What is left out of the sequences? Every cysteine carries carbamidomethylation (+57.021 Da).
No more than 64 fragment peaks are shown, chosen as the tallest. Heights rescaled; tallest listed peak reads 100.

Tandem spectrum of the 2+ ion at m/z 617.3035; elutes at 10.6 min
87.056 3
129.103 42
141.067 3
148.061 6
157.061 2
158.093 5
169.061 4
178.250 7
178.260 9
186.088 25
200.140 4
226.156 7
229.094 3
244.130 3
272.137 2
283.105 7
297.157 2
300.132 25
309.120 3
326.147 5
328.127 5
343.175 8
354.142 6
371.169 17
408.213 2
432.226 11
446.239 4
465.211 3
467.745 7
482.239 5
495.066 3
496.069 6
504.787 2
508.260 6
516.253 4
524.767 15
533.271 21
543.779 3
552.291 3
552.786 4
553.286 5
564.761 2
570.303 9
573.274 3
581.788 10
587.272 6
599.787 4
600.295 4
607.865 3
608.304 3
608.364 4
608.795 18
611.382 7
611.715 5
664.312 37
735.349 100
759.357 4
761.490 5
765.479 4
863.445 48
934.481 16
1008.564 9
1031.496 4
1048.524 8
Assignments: {"y1 +E": 148.061, "y4 +ARA": 446.239, "y5 +S": 533.271, "y6 +M": 664.312, "y7 +A": 735.349, "y8 +K": 863.445, "y8++": 432.226, "y9 +A": 934.481, "y9++": 467.745, "y10 +N": 1048.524, "y10++": 524.767, "y11++ +N": 581.788, "b2 +AN": 186.088, "b3 +N": 300.132, "b4 +A": 371.169, "b6 +KA": 570.303, "b10++": 508.260, "b11++ +A": 543.779, "y10-NH3": 1031.496, "y10-NH3++": 516.253, "y11-NH3++": 573.274, "b2-NH3": 169.061, "b3-NH3": 283.105, "b4-NH3": 354.142, "b5-NH3": 482.239, "b6-H2O": 552.291, "a2": 158.093, "a3": 272.137, "a4": 343.175, "precursor-H2O++": 608.304, "precursor-NH3++": 608.795, "int. AK": 200.140, "int. NN": 229.094, "imm(N)": 87.056}
Likeliest peptide: ANNAKAMSARAE
Confidence: 99%
Modified residues: none; Calculated monoisotopic mass: 1232.5932 Da; Precursor mass error: -0.6 ppm; Share of listed intensity explained: 72%; Cleavages seen: 10 of 11; Source protein: Large ribosomal subunit protein eL29 (RPL29, P47914); Precursor neutral mass: 1232.592 Da; Specificity: one end was not made by the enzyme; Order taken from the database: A9-R10

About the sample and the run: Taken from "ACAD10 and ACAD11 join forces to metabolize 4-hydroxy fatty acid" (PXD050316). The biological source of the sample is Homo sapiens. Conditions of this sample: material: cell lysate affinity pull-down; extract: anti-HA pull-down. Proteolytic enzyme: Glu-C. MS2 spectra: HCD, acquired on Orbitrap Fusion Lumos.